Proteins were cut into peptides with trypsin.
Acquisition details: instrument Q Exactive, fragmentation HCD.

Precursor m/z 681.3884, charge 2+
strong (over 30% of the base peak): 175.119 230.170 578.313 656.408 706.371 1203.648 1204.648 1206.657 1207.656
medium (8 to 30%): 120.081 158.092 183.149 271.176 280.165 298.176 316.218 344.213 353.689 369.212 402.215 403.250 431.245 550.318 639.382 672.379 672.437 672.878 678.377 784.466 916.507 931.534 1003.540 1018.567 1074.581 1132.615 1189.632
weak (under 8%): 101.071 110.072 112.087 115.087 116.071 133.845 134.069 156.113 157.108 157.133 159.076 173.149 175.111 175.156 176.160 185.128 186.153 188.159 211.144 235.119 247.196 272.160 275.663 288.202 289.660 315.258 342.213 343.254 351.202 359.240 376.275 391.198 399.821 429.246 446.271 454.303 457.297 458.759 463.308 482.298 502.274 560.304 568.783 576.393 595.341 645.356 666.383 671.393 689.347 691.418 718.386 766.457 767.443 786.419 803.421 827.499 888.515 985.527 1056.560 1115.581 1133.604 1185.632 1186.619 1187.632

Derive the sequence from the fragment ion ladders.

The uncharged mass of the precursor at m/z 681.3884 (2+) is 1360.762 Da.

y series from the C-terminal end, starting value H2O + H+ (19.018):
y1 175.119: +156.101 = R
y2 288.202: +113.083 = L/I
y3 359.240: +71.038 = A
y4 446.271: +87.031 = S
y6 656.408: +210.137 = perhaps L/I + P (order unknown)
y7 784.466: +128.058 = Q
y8 931.534: +147.068 = F
y9 1018.567: +87.033 = S
Last y ion to MH+: 343.20 = N with the terminal +229.16

b ions, from the N-terminus, starting at a proton (1.007):
b1 344.213: +343.206 = N with the terminal +229.16
b2 431.245: +87.032 = S
b3 578.313: +147.068 = F
b4 706.371: +128.058 = Q
b5 803.421: +97.050 = P
b6 916.507: +113.086 = L/I
b7 1003.540: +87.033 = S
b8 1074.581: +71.041 = A
Subtracting water and the last b ion from MH+: 269.18 = perhaps L/I + R (order unknown)

The peptide in the match is (+229.16)-NSFQPISALR, at 1360.767 Da by calculation. The steps do not tell L from I, so the letters chosen there are not shown by the ladders.

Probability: 99%
Peaks accounted for:
175.12: y(1)
288.20: y(2)
359.24: y(3)
446.27: y(4)
656.41: y(6)
784.47: y(7)
931.53: y(8)
1018.57: y(9)
344.21: b(1)
431.25: b(2)
578.31: b(3)
706.37: b(4)
803.42: b(5)
916.51: b(6)
1003.54: b(7)
1074.58: b(8)
157.11: y(1)-18
158.09: y(1)-17
271.18: y(2)-17
342.21: y(3)-17
429.25: y(4)-17
639.38: y(6)-17
766.46: y(7)-18
767.44: y(7)-17
560.30: b(3)-18
689.35: b(4)-17
985.53: b(7)-18
1056.56: b(8)-18
316.22: a(1)
403.25: a(2)
550.32: a(3)
678.38: a(4)
888.52: a(6)
672.38: p-18^2
672.88: p-17^2
157.13: int. AL-28
159.08: int. SA
183.15: int. PI-28
185.13: int. AL
211.14: int. PI
272.16: int. ISA
280.17: int. PIS-18
298.18: int. PIS
369.21: int. PISA
482.30: int. PISAL
101.07: Q immonium
112.09: R-17 immonium
120.08: F immonium
230.17: tag ion